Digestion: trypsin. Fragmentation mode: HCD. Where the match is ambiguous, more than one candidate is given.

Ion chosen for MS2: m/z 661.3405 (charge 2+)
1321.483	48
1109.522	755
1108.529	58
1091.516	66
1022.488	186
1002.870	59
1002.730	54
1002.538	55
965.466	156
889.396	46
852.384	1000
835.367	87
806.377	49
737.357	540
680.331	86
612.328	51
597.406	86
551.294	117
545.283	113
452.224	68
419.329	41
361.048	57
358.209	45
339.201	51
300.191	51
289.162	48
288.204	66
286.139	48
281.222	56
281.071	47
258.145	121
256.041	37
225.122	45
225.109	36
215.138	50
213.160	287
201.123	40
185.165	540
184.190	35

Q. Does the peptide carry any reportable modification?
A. Yes, the peptide is modified: deamidation on N6.

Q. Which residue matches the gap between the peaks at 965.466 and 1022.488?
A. The gap comes to 57.022. The residue that fits is glycine (G), residue mass 57.021.

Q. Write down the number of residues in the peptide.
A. 12 amino acid residues.

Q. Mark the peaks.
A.
289.16 y2
452.22 y3
551.29 y4
680.33 y5
737.36 y6
852.38 y7
965.47 y8
1022.49 y9
1109.52 y10
213.16 b2
300.19 b3
1091.52 y10-H2O
339.20 b4-H2O
185.17 a2
201.12 internal LS
258.15 internal LSG
286.14 internal GLN[Deamidated]

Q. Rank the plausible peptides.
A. VLSGLN[Deamidated]GEVYNR
How sure: confident

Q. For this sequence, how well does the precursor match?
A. The calculated m/z equals 661.3410; accordingly, the error equals -0.7 ppm.

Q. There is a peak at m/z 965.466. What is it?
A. m/z 965.466 is due to y8, that is, the last 8 residues (LNGEVYNR), charge 1+.